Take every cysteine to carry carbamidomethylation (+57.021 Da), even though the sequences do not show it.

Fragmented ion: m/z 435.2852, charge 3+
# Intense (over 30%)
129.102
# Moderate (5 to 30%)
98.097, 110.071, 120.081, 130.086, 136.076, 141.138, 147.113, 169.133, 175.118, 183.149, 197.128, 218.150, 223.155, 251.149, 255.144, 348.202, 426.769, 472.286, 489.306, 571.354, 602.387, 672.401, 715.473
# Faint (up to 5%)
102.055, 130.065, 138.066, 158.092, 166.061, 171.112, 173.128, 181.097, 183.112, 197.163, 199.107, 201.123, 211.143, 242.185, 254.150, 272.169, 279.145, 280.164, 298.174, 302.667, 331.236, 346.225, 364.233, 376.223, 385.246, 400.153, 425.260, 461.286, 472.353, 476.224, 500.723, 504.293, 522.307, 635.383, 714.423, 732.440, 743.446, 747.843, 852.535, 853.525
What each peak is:
110.071	imm H
129.102	y1-H2O
130.086	y1-NH3
147.113	y1
201.123	y2-NH3
218.150	y2
242.185	b2
331.236	y3
348.202	internal-PIH
364.233	internal-IHI
385.246	y4-NH3
426.769	y8++
461.286	internal-PIHI
489.306	y5
602.387	y6
715.473	y7
852.535	y8
Match: LKPIHILSALAK
Reliability: 99%
Other candidates: nothing close
Elemental formula: C62H110N16O14 | Theoretical neutral mass: 1302.8387 Da | Intensity explained: 43% | Source protein: Heat shock protein 101 (PF3D7_1116800, Q8IIJ8) | Protein positions: 60-71 | Order not shown by the fragments: L1-K2, P3-I4, S8-A9

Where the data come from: Sample origin: Plasmodium falciparum 3D7. Conditions of this sample: material: asexual blood-stage parasites (saponin-isolated); genotype: PfCullin-2-cDDHA knock-in (HA-tagged); treatment: bait PfCullin-2-HA; extract: anti-HA immunoprecipitate. The digest was prepared with trypsin. Spectra were recorded on Q Exactive HF using HCD fragmentation.